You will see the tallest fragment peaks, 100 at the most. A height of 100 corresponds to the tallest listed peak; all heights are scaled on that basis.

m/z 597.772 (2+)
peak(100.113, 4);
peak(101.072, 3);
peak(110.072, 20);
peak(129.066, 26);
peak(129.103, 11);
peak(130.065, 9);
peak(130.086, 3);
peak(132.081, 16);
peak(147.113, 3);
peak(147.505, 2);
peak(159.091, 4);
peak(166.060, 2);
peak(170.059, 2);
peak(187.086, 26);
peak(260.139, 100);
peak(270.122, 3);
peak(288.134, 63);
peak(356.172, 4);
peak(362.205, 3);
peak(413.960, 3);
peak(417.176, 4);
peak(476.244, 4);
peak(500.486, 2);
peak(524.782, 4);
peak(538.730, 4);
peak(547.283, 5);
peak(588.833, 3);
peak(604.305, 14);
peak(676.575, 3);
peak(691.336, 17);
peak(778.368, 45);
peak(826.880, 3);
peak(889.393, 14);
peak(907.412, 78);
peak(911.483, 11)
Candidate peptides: {"TWESSGANNTK": "99%"}
Modifications: none
Chemical formula: C49H75N15O20
Matched intensity: 78%
Bond coverage: 8 of 10
Protein: 480-kDa ankyrinG (Ank3, W6PPR4)
Precursor neutral mass: 1193.529 Da
Assigned peaks:
- 147.113: y1
- 362.205: y3
- 476.244: y4
- 547.283: y5
- 604.305: y6
- 691.336: y7
- 778.368: y8
- 907.412: y9
- 288.134: b2
- 417.176: b3
- 129.103: y1-H2O
- 130.086: y1-NH3
- 889.393: y9-H2O
- 538.730: y10-NH3++
- 270.122: b2-H2O
- 260.139: a2
- 101.072: internal-GA-CO
- 129.066: internal-GA
- 159.091: immonium W

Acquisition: Sample from Mus musculus. Sample details: material: brain. Digestion: trypsin. Note that the instrument was Q Exactive.